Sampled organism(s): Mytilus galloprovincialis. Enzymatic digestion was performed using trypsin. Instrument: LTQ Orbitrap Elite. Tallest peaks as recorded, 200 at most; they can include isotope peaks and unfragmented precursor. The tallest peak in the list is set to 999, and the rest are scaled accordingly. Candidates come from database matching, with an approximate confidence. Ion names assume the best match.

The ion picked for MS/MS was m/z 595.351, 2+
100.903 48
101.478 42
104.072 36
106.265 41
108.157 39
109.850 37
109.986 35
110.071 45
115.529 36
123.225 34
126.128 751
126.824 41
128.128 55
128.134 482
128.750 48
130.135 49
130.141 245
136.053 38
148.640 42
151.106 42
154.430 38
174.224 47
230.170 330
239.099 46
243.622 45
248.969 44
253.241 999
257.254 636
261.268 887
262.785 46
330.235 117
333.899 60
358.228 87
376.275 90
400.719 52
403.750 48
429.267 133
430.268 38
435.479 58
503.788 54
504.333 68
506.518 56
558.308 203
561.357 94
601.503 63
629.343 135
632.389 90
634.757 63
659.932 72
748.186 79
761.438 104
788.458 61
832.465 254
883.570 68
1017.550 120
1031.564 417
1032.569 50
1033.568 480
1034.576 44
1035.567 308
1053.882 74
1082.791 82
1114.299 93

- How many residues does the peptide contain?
  Residues: 7.

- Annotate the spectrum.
  - reporter ion, 126.128
- reporter ion, 128.128
- reporter ion, 128.134
- reporter ion, 130.135
- reporter ion, 130.141
- intact tag, 230.170
- a1, 330.235
- b1, 358.228
- y1, 376.275
- b2, 429.267
- b2 iso1, 430.268
- y2, 504.333
- b3, 558.308
- y3, 561.357
- b4, 629.343
- y4, 632.389
- y5, 761.438
- y6, 832.465

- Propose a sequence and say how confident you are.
  (+229.16)-QAEAGQK(+229.16)
Match confidence: 99%
Other contenders: none close

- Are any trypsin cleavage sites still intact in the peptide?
  There are none.

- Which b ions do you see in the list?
  b1, b2, b3 and b4.